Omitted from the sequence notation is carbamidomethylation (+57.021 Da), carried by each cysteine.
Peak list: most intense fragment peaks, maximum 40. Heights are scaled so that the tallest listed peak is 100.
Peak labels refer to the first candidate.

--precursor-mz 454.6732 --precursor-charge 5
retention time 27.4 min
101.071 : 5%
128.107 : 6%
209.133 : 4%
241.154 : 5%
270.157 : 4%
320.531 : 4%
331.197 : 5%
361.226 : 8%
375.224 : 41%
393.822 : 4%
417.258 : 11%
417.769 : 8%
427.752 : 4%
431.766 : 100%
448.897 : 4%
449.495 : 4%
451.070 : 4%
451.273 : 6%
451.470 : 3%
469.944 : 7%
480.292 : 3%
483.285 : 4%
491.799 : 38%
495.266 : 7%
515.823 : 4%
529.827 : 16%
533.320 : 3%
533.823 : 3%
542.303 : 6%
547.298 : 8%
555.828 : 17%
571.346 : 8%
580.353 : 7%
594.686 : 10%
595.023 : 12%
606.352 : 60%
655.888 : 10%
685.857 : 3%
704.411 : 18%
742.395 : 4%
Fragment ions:
101.07	imm. Q
209.13	y4++
270.16	b4++
320.53	b8+++
375.22	b6++
417.26	y4+
431.77	b7++
451.07	p-H2O^5
451.27	p-NH3^5
451.47	p-NH3^5 isotope
469.94	y14+++
480.29	b8++
483.29	y10-NH3++
491.80	y10++
529.83	b9++
555.83	y11++
571.35	b10-H2O++
580.35	b10++
594.69	b16+++
595.02	b16+++ isotope
606.35	y12++
655.89	y13++
704.41	y14++
Proposed peptide: RRPEPIIPVTQPRLAGAGGRK - fairly confident
Modified residues: none; Molecular formula: C99H173N35O26; Precursor mass error: +0.2 ppm; Observed mass: 2268.330 Da

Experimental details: In terms of species, the sample is from Homo sapiens. The enzyme used for digestion was trypsin. Fragmentation = HCD.